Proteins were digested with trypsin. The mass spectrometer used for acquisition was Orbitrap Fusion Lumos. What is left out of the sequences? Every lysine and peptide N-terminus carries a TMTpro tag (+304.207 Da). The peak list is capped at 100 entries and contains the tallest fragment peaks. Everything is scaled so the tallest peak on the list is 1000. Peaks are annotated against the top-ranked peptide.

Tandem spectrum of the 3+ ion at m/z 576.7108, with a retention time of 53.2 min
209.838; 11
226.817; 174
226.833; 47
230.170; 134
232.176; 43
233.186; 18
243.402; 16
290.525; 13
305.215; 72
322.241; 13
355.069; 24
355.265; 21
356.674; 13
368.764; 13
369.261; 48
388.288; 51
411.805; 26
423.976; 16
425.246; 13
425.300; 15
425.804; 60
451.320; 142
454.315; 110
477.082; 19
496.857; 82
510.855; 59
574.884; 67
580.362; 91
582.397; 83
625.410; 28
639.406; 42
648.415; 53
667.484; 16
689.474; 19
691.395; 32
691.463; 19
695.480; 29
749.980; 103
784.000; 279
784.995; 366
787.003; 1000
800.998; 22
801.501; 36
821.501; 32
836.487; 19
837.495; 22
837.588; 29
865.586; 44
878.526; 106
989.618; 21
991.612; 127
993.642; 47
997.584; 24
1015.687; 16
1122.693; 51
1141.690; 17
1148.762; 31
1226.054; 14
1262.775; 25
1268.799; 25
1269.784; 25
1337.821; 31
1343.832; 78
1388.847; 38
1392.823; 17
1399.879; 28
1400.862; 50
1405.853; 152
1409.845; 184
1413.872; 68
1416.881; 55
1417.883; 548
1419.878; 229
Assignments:
- 451.32: y1+ +K
- 580.36: y2+ +E
- 821.50: y4+ +LQ
- 878.53: y5+ +G
- 991.61: y6+ +L
- 369.26: b1++ +K
- 425.80: b2++ +L
- 454.32: b3++ +G
- 510.86: b4++ +L
- 1148.76: b5+ +Q
- 574.88: b5++
- 639.41: b6++ +E
- 691.40: y3-NH3+
- 305.22: tag ion
Candidate: KLGLQEK (99%)
Theoretical neutral mass: 1727.1127 Da | Mass error: -1.2 ppm | Intensity explained: 18% | Neutral mass: 1727.111 Da | Order not fixed by the main ion series: none